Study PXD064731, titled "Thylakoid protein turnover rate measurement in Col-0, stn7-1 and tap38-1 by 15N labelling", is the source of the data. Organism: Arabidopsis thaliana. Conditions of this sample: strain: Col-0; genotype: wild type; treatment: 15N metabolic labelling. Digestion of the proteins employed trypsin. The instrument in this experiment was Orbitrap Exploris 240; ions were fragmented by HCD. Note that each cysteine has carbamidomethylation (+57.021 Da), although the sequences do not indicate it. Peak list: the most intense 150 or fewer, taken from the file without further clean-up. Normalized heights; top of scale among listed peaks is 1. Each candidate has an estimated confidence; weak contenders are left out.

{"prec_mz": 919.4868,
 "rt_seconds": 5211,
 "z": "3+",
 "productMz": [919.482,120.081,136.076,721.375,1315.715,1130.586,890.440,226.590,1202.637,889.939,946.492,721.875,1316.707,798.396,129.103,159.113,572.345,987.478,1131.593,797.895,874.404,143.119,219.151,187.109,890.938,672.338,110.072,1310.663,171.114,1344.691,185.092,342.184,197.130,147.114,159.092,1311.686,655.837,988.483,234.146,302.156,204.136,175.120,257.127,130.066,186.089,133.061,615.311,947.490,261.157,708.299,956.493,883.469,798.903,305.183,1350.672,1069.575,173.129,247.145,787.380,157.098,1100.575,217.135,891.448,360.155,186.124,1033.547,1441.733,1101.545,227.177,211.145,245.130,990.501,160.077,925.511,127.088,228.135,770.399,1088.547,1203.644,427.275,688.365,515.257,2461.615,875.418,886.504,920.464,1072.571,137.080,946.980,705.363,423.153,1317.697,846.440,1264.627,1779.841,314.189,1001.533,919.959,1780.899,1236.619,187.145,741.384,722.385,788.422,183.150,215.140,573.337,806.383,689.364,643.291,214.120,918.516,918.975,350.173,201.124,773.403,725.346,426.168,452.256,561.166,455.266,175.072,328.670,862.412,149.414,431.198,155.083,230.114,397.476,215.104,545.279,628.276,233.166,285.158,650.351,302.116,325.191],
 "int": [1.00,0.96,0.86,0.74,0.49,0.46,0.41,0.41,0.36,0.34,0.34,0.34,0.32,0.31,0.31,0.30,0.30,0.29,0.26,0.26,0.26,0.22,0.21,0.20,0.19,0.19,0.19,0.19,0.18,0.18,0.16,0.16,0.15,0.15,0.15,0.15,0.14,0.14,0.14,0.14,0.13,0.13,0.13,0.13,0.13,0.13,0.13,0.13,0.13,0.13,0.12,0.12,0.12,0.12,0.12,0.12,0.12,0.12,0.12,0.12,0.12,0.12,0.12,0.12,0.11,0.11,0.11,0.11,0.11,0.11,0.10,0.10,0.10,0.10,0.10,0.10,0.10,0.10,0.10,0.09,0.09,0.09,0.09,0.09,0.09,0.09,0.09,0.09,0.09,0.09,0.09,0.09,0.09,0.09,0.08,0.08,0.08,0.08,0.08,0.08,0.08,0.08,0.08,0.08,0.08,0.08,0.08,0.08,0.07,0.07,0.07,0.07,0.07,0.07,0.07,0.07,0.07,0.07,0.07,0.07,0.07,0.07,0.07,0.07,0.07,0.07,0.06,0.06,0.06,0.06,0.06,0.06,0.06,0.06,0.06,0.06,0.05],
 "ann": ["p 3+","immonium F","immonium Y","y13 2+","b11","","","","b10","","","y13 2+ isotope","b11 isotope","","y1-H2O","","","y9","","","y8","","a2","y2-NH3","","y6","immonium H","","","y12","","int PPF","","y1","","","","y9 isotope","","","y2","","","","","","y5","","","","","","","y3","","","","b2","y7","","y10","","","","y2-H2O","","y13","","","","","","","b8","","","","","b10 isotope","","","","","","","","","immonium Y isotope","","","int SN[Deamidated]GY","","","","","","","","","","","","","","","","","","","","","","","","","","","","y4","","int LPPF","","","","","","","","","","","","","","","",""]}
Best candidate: FVLITVHDYNLPPFILSN[Deamidated]GYFTGK, strong, 95%
Elemental formula: C134H194N28O35
Theoretical neutral mass: 2755.4261 Da
Error: +4.5 ppm
Cleavages seen: 15 of 23
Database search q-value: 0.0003
Stretches of unproven order: F1-V2, L3-D8, Y9-N10, P13-F14